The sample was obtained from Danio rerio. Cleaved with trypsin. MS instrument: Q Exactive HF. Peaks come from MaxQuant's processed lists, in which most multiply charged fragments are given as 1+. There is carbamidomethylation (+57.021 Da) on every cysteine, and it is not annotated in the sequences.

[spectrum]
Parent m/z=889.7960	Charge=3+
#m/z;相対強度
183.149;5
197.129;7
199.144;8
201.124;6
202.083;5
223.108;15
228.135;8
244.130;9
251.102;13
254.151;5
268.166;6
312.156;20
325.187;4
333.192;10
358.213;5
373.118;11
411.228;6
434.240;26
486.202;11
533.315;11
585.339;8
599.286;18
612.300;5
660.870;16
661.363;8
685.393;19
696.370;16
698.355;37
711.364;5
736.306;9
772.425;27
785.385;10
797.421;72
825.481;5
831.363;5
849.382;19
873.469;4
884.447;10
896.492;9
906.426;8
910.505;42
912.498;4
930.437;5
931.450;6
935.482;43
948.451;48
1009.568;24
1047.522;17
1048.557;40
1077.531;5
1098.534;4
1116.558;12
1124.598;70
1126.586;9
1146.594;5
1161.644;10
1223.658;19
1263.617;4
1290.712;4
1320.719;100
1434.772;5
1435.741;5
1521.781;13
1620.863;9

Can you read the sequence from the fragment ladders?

The 3+ precursor at m/z 889.7960 corresponds to a neutral mass of 2666.366 Da.

y-ion series, C-terminus onward, starting at 19.018 (water plus a proton):
y2 333.192: +314.174 = possibly K + W (order not shown)
y3 434.240: +101.048 = T
y4 533.315: +99.075 = V
y5 696.370: +163.055 = Y
y6 797.421: +101.051 = T
y7 910.505: +113.084 = L/I
y8 1009.568: +99.063 = V
y9 1124.598: +115.030 = D
y10 1223.658: +99.060 = V
y11 1320.719: +97.061 = P
y12 1434.772: +114.053 = N
y? 1620.863: +186.091 = possibly W, or S + V (order not shown)
From the last y ion up to MH+: 1046.51 = an unresolved gap

The b series is read from the N-terminus and starts from a proton (1.007):
b2 251.102: +250.095 = possibly S + Y (order not shown)
b? 736.306: +485.204 = an unresolved gap
b? 849.382: +113.076 = L/I
b? 948.451: +99.069 = V
b? 1047.522: +99.071 = V
b? 1146.594: +99.072 = V

b 1146.594 plus y 1434.772 differs from the neutral mass plus two protons by 87.01 = S

The steps fix <250.095><485.204>LVVVSNPVDVLTYVT<314.174>, where a mass stands for residues that they leave open. L is written for L/I.

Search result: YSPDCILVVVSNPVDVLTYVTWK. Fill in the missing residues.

250.095: YS, 250.095 by calculation
485.204: PDC[Carbamidomethyl]I, 485.194 by calculation
314.174: WK, 314.174 by calculation
The whole peptide comes to 2666.367 Da, against 2666.366 measured.

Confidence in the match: secure, 99%
Identified fragments: 197.129 = internal PV, 199.144 = internal VV, 201.124 = internal VT, 202.083 = internal SN, 223.108 = a2, 251.102 = b2, 312.156 = internal PVD, 333.192 = y2, 373.118 = internal PDC, 434.240 = y3, 486.202 = internal PDCI, 533.315 = y4, 599.286 = internal PDCIL, 660.870 = y11^2, 696.370 = y5, 698.355 = internal PDCILV, 736.306 = b6, 797.421 = y6, 831.363 = b7-H2O, 849.382 = b7, 910.505 = y7, 930.437 = b8-H2O, 948.451 = b8, 1009.568 = y8, 1047.522 = b9, 1124.598 = y9, 1146.594 = b10, 1223.658 = y10, 1320.719 = y11, 1434.772 = y12, 1521.781 = y13, 1620.863 = y14